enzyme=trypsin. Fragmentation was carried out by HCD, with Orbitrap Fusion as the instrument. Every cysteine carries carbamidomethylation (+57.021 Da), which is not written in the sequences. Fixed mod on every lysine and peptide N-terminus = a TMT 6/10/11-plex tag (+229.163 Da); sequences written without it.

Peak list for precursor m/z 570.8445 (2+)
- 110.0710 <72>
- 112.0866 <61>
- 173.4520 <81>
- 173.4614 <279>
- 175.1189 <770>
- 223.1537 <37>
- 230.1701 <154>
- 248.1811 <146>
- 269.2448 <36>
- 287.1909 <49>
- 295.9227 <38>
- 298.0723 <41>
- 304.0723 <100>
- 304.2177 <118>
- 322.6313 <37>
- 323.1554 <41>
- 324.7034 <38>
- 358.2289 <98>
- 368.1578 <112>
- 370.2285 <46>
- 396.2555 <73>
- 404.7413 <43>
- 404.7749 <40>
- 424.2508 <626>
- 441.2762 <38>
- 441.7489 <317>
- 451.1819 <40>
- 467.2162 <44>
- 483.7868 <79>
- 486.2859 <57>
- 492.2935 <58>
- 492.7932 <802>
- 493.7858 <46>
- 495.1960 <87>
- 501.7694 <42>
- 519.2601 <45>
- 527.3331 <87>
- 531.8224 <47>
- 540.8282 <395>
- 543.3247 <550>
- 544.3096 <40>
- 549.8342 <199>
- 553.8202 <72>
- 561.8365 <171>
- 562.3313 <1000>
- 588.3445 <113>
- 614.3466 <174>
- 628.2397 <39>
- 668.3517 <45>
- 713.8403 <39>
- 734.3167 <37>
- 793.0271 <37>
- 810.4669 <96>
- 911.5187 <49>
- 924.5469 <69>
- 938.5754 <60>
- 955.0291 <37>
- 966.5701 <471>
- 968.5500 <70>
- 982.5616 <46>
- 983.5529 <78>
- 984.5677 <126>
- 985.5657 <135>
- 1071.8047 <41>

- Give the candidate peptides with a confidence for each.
  QQQPVRR [highly likely, 85%]

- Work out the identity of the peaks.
  Imm-R-NH3 (112.0866) | y1 (175.1189) | tag ion (230.1701) | b1 (358.2289) | b6²⁺ (483.7868) | b2 (486.2859) | prec-H2O²⁺ (561.8365) | prec-NH3²⁺ (562.3313) | b3 (614.3466) | b5 (810.4669) | a6 (938.5754) | b6 (966.5701)

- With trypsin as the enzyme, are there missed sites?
  missed=1; after R6.

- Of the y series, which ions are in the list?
  y1.

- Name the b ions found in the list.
  b1, b2, b3, b5 and b6.